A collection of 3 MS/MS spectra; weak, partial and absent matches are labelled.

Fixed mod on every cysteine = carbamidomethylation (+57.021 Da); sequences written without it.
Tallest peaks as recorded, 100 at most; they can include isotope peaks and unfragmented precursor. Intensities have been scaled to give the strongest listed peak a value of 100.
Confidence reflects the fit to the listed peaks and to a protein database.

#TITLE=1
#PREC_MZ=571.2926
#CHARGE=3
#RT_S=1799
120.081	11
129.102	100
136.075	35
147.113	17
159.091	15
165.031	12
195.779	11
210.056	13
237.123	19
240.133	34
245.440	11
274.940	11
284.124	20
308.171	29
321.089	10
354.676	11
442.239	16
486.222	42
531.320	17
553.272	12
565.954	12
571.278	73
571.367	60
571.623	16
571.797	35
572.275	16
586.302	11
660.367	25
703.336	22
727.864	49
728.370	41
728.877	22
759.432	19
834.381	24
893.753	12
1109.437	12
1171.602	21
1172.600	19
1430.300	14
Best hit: EKPGEPEWVELDRK (90%)
Ion assignments: 147.11 (y1) | 531.32 (y4) | 660.37 (y5) | 759.43 (y6) | 1171.60 (y9) | 586.30 (y9^2+) | 727.86 (y12^2+) | 129.10 (y1-18) | 240.13 (b2-18) | 284.12 (internal PGE) | 159.09 (W immonium) | 728.37 (y12^2+ 13C) | 728.88 (y12^2+ 13C2) | 1172.60 (y9 13C)

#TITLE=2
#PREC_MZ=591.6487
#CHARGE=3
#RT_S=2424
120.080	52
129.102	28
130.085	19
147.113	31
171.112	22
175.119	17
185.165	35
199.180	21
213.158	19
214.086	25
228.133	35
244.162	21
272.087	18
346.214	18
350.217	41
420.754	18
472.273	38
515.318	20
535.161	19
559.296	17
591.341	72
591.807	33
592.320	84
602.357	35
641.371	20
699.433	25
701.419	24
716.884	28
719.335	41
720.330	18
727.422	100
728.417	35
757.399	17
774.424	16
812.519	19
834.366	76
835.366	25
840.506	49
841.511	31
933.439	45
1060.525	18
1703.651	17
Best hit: FGRPGLVLVDCSPVEK (90%)
Ion assignments: 147.11 (y1) | 472.27 (y4) | 559.30 (y5) | 719.34 (y6) | 834.37 (y7) | 933.44 (y8) | 727.42 (b7) | 840.51 (b8) | 420.75 (b8^2+) | 129.10 (y1-18) | 130.09 (y1-17) | 228.13 (y4-17^2+) | 171.11 (internal GL) | 185.17 (internal LV-28) | 213.16 (internal LV) | 120.08 (F immonium) | 835.37 (y7 13C) | 841.51 (b8 13C)

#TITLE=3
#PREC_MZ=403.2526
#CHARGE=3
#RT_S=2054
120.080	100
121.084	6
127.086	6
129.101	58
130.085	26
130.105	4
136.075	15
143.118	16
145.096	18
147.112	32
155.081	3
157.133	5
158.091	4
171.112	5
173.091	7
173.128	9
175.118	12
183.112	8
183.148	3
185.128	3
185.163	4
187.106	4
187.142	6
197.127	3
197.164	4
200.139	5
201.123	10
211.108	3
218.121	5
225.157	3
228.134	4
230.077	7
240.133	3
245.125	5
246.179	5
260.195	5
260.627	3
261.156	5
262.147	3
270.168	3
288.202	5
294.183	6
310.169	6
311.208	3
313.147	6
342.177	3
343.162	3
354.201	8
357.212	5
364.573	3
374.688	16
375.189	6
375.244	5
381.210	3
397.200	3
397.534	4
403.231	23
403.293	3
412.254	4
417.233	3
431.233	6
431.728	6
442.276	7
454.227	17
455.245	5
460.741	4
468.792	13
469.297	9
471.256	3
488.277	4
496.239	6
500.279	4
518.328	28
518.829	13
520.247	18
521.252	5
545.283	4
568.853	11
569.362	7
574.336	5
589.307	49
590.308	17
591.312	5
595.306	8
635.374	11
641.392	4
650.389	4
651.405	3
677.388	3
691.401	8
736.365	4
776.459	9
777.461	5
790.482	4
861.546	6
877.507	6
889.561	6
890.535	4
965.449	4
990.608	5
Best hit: not identified

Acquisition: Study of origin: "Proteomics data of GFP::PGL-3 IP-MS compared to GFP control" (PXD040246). Sample from Caenorhabditis elegans. Sample details: material: embryos; treatment: heat stress (26 °C); extract: GFP-Trap immunoprecipitation. Peptides were produced with trypsin as the protease. Fragment spectra were generated by HCD and measured on Orbitrap Exploris 480.